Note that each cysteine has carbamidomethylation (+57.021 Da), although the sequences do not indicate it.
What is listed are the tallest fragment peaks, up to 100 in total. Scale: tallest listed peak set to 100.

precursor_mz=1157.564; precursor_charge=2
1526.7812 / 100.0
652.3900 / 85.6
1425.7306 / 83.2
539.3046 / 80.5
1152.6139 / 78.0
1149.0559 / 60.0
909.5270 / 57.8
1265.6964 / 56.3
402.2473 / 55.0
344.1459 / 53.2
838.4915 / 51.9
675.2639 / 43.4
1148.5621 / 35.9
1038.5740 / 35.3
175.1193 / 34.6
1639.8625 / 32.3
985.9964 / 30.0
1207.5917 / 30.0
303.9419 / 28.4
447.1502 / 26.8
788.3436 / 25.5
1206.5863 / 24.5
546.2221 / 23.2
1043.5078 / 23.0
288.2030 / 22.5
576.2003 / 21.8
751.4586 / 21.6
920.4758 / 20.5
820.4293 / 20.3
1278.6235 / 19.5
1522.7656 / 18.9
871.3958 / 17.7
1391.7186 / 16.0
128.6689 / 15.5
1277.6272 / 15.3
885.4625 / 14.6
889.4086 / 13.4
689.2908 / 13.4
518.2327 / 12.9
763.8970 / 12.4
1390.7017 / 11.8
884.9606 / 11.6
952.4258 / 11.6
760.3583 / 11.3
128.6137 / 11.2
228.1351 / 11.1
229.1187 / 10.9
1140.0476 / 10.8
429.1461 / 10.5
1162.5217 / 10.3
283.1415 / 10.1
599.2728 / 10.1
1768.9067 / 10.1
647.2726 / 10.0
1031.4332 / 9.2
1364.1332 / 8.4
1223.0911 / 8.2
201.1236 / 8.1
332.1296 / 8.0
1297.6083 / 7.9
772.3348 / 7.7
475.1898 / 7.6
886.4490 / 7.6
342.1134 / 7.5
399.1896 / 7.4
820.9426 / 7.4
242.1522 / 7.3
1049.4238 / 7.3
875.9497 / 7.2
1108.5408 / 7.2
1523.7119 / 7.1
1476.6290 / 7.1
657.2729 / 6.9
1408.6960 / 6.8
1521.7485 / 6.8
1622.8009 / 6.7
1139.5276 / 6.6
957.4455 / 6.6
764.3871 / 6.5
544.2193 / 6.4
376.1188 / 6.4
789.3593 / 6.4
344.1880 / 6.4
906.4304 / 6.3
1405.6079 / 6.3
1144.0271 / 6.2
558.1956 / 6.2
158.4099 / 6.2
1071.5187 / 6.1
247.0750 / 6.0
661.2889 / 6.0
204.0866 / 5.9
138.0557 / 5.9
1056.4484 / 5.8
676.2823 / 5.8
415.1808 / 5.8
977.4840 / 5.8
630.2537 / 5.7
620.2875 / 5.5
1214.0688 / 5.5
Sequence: VEDMAELTCLNEASVLHNLR (prob. 0.99)
Elemental formula: C96H160N28O34S2; Calculated mass: 2313.1093 Da; Backbone bonds with an ion: 18 of 19; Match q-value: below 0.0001; Source protein: Myosin-11 (Myh11, O08638); Location: 87-106
Peak assignments:
| m/z | ion |
|---|---|
| 175.1193 | y1+ |
| 201.1236 | a2+ |
| 228.1351 | int. LN |
| 229.1187 | b2+ |
| 247.0750 | int. DM |
| 288.2030 | y2+ |
| 332.1296 | int. MAE |
| 344.1459 | b3+ |
| 376.1188 | int. EDM |
| 402.2473 | y3+ |
| 475.1898 | b4+ |
| 518.2327 | a5+ |
| 539.3046 | y4+ |
| 546.2221 | b5+ |
| 647.2726 | a6+ |
| 652.3900 | y5+ |
| 675.2639 | b6+ |
| 751.4586 | y6+ |
| 760.3583 | a7+ |
| 763.8970 | y13++ |
| 788.3436 | b7+ |
| 820.4293 | y14++ |
| 838.4915 | y7+ |
| 871.3958 | b8-H2O+ |
| 875.9497 | y15-H2O++ |
| 884.9606 | y15++ |
| 885.4625 | y15++ 13C |
| 889.4086 | b8+ |
| 909.5270 | y8+ |
| 920.4758 | y16++ |
| 977.4840 | y17-NH3++ |
| 985.9964 | y17++ |
| 1031.4332 | b9-H2O+ |
| 1038.5740 | y9+ |
| 1043.5078 | y18++ |
| 1049.4238 | b9+ |
| 1148.5621 | p-H2O++ |
| 1149.0559 | p-NH3++ |
| 1152.6139 | y10+ |
| 1162.5217 | b10+ |
| 1265.6964 | y11+ |
| 1405.6079 | b12+ |
| 1408.6960 | y12-NH3+ |
| 1425.7306 | y12+ |
| 1476.6290 | b13+ |
| 1526.7812 | y13+ |
| 1639.8625 | y14+ |
| 1768.9067 | y15+ |

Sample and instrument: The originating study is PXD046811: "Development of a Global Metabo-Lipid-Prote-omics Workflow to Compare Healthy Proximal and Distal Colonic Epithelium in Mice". The sample is from Mus musculus. Sample details: genotype: wild type; health: healthy. Proteolysis: trypsin. How were the spectra acquired? On Q Exactive HF-X, using HCD.